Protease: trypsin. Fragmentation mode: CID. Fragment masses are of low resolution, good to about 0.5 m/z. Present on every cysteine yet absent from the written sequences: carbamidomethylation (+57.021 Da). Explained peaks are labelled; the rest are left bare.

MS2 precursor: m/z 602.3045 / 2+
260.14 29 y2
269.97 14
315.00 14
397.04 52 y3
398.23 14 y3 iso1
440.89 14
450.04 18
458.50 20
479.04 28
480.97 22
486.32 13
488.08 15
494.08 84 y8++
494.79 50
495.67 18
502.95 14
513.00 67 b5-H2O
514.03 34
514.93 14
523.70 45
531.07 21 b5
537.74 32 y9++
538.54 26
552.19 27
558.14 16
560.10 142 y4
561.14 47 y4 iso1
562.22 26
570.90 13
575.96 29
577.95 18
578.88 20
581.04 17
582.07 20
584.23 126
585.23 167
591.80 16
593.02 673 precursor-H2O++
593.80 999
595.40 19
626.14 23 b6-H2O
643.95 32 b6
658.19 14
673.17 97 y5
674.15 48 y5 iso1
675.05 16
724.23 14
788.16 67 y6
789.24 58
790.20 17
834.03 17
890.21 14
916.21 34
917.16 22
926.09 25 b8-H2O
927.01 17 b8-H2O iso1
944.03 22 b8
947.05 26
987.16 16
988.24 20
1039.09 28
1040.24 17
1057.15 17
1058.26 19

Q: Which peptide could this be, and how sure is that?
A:
* ESAQDIYHIK, probability 99%